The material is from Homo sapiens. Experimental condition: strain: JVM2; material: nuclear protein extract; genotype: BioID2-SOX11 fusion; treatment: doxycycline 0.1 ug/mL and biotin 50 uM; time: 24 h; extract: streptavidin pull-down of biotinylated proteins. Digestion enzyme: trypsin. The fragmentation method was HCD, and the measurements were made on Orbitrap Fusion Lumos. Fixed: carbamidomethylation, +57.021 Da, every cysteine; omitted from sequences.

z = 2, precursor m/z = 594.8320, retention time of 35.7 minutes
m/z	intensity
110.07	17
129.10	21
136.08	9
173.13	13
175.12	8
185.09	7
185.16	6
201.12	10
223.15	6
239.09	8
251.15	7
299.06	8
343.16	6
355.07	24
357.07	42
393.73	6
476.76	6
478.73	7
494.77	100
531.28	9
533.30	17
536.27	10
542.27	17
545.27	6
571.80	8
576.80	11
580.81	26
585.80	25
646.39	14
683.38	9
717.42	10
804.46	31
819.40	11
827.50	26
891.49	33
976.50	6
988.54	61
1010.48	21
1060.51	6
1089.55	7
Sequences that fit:
1) VTPSSAISSIAR (prob. 99%)
Formula: C50H89N15O18 | Monoisotopic mass: 1187.6510 Da | Precursor mass error: -1.3 ppm | Bonds covered: 7 of 11 | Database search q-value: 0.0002
Identified fragments: 494.77 is y10++; 988.54 is y10; 891.49 is y9; 804.46 is y8; 533.30 is y5; 646.39 is y6; 173.13 is a2; 201.12 is b2; 717.42 is y7; 175.12 is y1; 185.09 is internal-PS; 393.73 is y8-H2O++; 343.16 is internal-PSSA